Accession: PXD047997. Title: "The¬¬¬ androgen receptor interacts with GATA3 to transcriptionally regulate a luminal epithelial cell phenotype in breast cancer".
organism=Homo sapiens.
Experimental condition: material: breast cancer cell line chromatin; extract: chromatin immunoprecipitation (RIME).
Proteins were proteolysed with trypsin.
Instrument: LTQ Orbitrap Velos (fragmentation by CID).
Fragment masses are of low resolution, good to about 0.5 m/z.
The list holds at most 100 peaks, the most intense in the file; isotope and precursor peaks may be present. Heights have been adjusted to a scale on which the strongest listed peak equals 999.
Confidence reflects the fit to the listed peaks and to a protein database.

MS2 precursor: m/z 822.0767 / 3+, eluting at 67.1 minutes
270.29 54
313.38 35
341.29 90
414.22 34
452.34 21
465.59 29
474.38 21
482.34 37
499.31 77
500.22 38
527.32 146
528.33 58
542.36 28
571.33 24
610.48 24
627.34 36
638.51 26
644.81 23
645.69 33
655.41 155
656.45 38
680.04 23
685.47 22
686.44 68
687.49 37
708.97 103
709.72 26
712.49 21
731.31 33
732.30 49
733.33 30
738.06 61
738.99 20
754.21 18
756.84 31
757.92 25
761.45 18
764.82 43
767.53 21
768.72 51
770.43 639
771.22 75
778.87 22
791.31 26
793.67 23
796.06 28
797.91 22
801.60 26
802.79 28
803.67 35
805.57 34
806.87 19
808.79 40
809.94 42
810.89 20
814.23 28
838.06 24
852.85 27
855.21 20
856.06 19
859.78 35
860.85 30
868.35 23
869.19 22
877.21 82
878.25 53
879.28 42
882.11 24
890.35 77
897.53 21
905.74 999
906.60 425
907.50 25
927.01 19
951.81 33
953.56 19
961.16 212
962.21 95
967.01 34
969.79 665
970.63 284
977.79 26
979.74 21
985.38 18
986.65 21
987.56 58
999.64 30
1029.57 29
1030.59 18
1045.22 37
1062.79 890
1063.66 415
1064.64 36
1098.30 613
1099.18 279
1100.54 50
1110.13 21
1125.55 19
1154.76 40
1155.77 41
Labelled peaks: y4 = 474.38, y6 +PD = 686.44, y15^2 = 877.21, y16^2 +G = 905.74, y17^2 +Q = 969.79, y18^2 +W = 1062.79, y18^3 = 708.97, y19^2 +A = 1098.30, y20^3 +I = 770.43, b3 +GVI = 270.29, b4 +A = 341.29, b5 +W = 527.32, b6 +Q = 655.41, b7 +G = 712.49, b20^2 = 1110.13, b10-H2O = 1029.57, b5 13C = 528.33, b6 13C = 656.45, y6 13C = 687.49, b10-H2O 13C = 1030.59
Interpretation: GVIAWQGDYGEFVIKDPDEVAR
Confidence in the match: very high
Calculated mass: 2463.2070 Da
Precursor error: +0.5 ppm
Bond coverage: 9 of 21
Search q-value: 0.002
Neutral mass: 2463.208 Da
Peptide ends: one end was not made by the enzyme